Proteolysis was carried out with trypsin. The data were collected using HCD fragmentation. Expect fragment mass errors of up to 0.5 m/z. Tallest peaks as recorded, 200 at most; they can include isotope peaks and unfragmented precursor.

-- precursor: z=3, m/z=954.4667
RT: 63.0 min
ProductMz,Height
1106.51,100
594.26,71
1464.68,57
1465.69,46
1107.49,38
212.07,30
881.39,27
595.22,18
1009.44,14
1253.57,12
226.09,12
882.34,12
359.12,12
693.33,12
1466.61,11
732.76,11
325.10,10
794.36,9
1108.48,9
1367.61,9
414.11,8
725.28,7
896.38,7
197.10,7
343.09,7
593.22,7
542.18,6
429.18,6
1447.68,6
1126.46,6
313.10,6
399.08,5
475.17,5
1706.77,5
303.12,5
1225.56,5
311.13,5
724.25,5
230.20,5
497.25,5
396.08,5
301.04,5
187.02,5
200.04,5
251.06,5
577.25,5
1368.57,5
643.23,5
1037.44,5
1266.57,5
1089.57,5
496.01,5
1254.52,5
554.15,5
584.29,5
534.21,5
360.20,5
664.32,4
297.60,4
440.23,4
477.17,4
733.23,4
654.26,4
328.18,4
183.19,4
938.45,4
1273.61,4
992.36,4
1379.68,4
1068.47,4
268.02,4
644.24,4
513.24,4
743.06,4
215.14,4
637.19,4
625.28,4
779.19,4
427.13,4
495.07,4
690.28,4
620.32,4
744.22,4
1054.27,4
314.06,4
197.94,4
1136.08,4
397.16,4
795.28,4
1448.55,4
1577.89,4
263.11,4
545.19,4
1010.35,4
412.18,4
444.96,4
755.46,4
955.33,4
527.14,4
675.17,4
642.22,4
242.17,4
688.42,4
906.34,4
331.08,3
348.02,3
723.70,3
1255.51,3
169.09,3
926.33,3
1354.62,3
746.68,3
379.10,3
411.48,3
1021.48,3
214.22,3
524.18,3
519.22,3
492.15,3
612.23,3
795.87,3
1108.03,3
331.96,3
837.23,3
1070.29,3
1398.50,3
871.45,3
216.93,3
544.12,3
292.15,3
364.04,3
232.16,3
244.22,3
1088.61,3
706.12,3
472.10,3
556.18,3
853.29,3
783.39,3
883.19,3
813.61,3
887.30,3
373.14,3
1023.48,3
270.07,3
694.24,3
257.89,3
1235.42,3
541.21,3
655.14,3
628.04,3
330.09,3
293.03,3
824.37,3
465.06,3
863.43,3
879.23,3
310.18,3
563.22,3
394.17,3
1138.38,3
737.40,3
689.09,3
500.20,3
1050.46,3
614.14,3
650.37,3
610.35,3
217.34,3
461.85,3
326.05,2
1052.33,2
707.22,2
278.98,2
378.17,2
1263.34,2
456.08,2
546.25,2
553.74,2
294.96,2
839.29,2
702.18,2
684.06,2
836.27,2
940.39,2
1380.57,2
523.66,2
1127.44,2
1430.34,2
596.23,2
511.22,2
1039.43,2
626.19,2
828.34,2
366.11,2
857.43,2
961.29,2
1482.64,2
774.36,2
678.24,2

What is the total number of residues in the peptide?
Residues: 26.

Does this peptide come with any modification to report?
None.

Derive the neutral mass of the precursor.
First m/z − 1.00728, then × 3: 2860.378 Da.

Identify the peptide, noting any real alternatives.
* LTQAQTFDYSEIPNFPQSTVPGHAGR	near certain

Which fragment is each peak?
232.16 is y2; 303.12 is y3; 325.10 is b3-H2O; 343.09 is b3; 414.11 is b4; 440.23 is y4; 497.25 is y5; 542.18 is b5; 594.26 is y6; 595.22 is y6 isotope; 643.23 is b6; 693.33 is y7; 694.24 is y7 isotope; 732.76 is y14²⁺; 794.36 is y8; 795.28 is y8 isotope; 881.39 is y9; 882.34 is y9 isotope; 1009.44 is y10; 1010.35 is y10 isotope; 1068.47 is b9; 1106.51 is y11; 1107.49 is y11 isotope; 1253.57 is y12; 1254.52 is y12 isotope; 1367.61 is y13; 1368.57 is y13 isotope; 1464.68 is y14; 1465.69 is y14 isotope; 1706.77 is y16